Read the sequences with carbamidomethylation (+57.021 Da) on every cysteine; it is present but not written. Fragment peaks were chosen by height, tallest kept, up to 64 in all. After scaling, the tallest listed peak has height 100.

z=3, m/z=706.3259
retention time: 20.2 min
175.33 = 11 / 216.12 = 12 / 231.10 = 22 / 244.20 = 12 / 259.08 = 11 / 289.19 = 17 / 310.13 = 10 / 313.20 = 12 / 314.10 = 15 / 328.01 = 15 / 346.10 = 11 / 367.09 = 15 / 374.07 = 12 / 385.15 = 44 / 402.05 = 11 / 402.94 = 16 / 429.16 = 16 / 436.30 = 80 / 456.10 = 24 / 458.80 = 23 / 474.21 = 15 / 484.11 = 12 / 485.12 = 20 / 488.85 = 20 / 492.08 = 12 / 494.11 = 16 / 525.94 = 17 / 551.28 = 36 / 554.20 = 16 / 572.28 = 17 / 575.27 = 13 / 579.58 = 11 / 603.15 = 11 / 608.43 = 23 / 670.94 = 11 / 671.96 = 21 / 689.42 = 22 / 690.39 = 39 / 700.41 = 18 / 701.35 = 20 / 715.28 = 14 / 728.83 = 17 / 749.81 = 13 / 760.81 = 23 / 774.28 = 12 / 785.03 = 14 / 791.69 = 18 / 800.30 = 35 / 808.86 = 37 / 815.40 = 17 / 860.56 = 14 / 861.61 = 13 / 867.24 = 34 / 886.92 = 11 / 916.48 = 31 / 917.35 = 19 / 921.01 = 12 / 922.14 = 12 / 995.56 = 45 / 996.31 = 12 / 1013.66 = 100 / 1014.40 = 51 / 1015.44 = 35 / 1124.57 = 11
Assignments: 231.10 is a2, 259.08 is b2, 346.10 is b3, 385.15 is b4-H2O, 458.80 is y8(2+), 484.11 is y4 or b5-H2O, 488.85 is b10(2+), 671.96 is y12(2+), 700.41 is y6, 715.28 is y13(2+), 815.40 is y7, 886.92 is y17(2+), 916.48 is y8, 917.35 is y8 isotope, 1013.66 is y9
Possible peptides: {"EESGVSVSNSQPTN[Deamidated]ESHSIK": "30%"}
Observed mass: 2115.956 Da

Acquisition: Origin (species): Homo sapiens. The proteins had been digested by trypsin. The measurements used Orbitrap Eclipse as the mass spectrometer and HCD for fragmentation. Fragments were measured at unit resolution, so match them within 0.5 m/z.